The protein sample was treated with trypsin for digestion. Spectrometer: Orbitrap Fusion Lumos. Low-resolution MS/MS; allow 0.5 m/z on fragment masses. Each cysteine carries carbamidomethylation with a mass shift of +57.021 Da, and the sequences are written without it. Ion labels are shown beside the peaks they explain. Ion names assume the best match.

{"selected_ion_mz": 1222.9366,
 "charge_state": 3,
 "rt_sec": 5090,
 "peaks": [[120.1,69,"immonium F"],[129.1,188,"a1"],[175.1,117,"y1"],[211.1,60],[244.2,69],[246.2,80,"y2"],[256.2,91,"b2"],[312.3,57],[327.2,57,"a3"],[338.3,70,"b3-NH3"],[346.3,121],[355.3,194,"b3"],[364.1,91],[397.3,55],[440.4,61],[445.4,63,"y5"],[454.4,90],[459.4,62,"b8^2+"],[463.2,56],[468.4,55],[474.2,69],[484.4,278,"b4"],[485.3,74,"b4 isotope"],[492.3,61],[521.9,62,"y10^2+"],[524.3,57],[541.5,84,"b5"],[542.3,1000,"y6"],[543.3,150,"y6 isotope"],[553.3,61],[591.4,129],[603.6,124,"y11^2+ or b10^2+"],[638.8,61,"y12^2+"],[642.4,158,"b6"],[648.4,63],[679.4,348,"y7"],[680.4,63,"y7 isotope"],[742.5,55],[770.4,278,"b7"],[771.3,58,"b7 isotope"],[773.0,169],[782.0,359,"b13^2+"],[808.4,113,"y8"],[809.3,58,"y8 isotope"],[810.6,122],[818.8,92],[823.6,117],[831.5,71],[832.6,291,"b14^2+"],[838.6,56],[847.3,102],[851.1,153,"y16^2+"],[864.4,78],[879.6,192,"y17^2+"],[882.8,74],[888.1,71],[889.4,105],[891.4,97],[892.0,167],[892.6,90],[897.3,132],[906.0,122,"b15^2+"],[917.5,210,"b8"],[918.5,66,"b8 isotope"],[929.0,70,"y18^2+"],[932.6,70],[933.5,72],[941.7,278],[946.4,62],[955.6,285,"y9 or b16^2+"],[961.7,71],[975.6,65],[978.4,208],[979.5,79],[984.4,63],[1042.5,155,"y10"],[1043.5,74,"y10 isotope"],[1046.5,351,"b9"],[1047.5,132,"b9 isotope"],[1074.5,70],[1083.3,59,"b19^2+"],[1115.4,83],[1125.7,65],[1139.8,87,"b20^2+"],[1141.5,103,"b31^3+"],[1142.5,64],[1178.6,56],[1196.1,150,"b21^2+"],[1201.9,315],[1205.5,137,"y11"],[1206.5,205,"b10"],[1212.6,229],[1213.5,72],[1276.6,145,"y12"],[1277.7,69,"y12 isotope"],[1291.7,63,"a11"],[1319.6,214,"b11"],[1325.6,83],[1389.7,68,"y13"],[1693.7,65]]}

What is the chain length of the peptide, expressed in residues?
The peptide has 33 residues.

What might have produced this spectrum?
#1 RVVEGTQFECLKDTFVGPTLIAYSM(ox)EHPGAAAR 0.99